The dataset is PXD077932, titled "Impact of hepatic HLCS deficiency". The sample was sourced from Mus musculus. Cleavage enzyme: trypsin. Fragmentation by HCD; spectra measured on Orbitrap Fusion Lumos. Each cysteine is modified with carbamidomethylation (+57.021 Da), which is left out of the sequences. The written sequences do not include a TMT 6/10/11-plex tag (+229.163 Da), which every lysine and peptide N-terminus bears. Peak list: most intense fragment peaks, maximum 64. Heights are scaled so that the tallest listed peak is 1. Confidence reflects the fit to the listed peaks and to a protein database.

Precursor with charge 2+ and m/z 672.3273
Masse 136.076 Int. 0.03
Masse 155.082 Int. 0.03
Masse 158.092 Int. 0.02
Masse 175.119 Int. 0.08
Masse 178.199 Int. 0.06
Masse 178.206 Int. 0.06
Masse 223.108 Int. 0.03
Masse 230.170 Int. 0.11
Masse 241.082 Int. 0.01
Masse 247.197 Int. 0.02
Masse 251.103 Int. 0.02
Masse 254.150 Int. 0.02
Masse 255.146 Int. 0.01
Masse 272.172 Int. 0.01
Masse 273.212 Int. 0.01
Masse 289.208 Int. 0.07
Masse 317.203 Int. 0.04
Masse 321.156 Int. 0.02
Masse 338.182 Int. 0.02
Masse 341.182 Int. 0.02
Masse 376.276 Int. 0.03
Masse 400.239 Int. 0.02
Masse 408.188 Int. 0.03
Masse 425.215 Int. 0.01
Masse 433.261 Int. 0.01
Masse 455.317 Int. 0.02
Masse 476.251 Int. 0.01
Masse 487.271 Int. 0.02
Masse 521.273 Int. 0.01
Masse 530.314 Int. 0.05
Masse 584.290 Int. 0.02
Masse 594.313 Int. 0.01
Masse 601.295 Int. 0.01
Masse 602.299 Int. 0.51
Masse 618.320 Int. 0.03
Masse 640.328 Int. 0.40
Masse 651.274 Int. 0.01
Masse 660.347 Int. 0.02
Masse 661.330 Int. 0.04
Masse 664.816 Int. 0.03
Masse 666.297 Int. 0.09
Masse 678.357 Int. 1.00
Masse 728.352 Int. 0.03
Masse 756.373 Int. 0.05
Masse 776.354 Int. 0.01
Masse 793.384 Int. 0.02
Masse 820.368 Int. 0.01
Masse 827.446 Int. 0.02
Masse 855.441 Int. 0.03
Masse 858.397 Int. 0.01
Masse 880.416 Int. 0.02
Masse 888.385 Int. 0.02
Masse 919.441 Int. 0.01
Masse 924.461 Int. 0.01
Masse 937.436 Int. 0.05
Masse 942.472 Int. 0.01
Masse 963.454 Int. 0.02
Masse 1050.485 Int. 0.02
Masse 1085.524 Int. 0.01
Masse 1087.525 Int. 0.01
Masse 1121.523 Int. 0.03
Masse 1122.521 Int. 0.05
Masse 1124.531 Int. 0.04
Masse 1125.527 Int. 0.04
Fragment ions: 678.357: y6, 602.299: b4-CH4SO, 640.328: precursor-CH4SO 2+, 230.170: tag ion, 666.297: b4, 175.119: y1, 289.208: a1, 756.373: b6-CH4SO, 661.330: y6-NH3, 317.203: b1, 855.441: b7-CH4SO, 136.076: Imm-Y, 155.082: internal-PG, 223.108: internal-SY-CO, 408.188: y3-NH3, 963.454: y9-CH4SO, 321.156: y2-NH3, 793.384: y7, 158.092: y1-NH3, 660.347: y6-H2O, 341.182: internal-PGVS, 880.416: y8, 254.150: internal-PGV, 338.182: y2, 487.271: b3-CH4SO, 400.239: b2-CH4SO, 251.103: internal-SY, 425.215: y3, 820.368: b6, 942.472: b8-CH4SO, 776.354: y7-NH3, 919.441: b7
Top candidate: SM(ox)SDPGVSYR (confident)
Mods: oxidation on M2; Theoretical neutral mass: 1342.6390 Da; Precursor error: +0.8 ppm; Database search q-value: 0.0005; Protein: Pyruvate dehydrogenase E1 component subunit alpha, somatic form, mitochondrial (Pdha1, P35486); Position in protein: 293-302